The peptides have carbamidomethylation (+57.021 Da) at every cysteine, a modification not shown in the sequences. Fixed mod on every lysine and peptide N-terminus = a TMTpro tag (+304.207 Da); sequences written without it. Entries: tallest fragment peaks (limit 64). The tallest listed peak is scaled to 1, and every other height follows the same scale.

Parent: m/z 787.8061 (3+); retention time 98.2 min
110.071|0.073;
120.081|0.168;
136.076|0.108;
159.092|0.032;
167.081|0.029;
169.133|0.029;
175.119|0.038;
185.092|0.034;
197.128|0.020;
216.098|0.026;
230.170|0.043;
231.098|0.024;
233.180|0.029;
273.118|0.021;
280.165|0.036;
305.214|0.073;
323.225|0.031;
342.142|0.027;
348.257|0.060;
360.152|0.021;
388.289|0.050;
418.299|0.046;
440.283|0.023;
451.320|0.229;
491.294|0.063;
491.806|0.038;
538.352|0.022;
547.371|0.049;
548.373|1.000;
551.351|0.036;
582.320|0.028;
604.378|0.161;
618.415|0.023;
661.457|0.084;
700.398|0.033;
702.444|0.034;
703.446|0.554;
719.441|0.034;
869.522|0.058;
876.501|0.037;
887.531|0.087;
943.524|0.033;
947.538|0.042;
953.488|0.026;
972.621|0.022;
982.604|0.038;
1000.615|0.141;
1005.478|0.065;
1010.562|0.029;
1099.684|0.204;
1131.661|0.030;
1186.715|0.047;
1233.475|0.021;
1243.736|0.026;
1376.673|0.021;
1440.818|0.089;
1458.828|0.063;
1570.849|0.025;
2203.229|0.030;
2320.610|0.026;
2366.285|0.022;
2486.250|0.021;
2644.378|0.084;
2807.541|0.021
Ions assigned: 451.320 (y1 +K); 548.373 (y2 +P); 661.457 (y3 +I); 491.294 (b1 +W); 604.378 (b2 +I); 703.446 (b3 +V); 887.531 (b5 +PS); 1000.615 (b6 +L); 1099.684 (b7 +V); 1186.715 (b8 +S); 1243.736 (b9 +G); 1458.828 (b11 +NT); 869.522 (b5-H2O); 982.604 (b6-H2O); 1440.818 (b11-H2O); 1570.849 (b12-NH3); 972.621 (a6); 167.081 (internal PS-H2O); 169.133 (internal VP-CO); 185.092 (internal PS); 197.128 (internal VP); 216.098 (internal NT); 231.098 (internal TE); 273.118 (internal GNT); 360.152 (internal SGNT); 159.092 (immonium W); 305.214 (whole tag)
Candidate sequences:
  WIVPSLVSGNTELIPK (0.99)
Modified residues: only the fixed ones; Error: +0.0 ppm; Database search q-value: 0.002; Protein's organism: Rattus norvegicus

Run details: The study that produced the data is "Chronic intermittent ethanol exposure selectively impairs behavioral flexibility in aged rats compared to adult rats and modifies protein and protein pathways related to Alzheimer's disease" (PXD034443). The sample is from Rattus norvegicus. The sample: material: hippocampus; time: aged (70 weeks old at start); tmt mix: ethanol gavage and water gavage rats; fraction: 21. Proteins were proteolysed with trypsin. Source instrument: Q Exactive HF.